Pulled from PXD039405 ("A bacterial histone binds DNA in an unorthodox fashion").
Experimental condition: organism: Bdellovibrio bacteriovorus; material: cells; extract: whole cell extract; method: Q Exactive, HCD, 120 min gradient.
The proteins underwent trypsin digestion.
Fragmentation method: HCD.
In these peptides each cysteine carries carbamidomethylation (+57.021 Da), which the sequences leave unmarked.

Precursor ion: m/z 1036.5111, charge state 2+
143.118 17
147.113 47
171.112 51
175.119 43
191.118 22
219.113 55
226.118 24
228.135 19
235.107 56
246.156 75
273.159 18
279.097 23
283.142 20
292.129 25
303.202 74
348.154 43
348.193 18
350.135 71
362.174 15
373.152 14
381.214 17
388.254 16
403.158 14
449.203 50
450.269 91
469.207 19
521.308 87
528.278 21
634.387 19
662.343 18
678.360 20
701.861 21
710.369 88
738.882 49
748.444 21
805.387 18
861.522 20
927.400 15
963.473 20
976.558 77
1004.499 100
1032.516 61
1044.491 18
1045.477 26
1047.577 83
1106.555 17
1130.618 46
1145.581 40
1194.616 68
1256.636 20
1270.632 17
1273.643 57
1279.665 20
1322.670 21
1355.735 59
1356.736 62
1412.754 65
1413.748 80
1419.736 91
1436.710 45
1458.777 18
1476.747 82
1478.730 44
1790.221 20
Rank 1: VAYDFGPQM(ox)ADLNLAFGVK
Estimated probability: 0.99
Modifications: oxidation on M9
Monoisotopic mass: 2071.0085 Da
Intensity explained: 65%
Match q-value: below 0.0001
Source protein: Fe(3+) dicitrate transport protein FecA (fecA, P13036)
Location: 721-739
Order not fixed by the main ion series: V1-A2, Y3-D4, G17-V18
Identified fragments: 450.269 y4, 1419.736 y13, 710.369 y13 2+, 521.308 y5, 1047.577 y10, 1476.747 y14, 1413.748 y14-CH4SO isotope, 976.558 y9, 303.202 y3, 350.135 int(AYD), 1194.616 y11, 1412.754 y14-CH4SO, 1356.736 y13-CH4SO isotope, 1355.735 y13-CH4SO, 235.107 int(AY), 219.113 int(AF), 171.112 b2, 449.203 b4, 738.882 y14 2+, 147.113 y1, 1130.618 y11-CH4SO, 226.118 int(PQ), 279.097 int(YD), 191.118 int(AF-CO), 1322.670 y12, 701.861 y13-NH3 2+, 748.444 y7, 861.522 y8, 283.142 int(GPQ), 228.135 int(LN), 634.387 y6, 143.118 a2, 373.152 int(PQM(ox))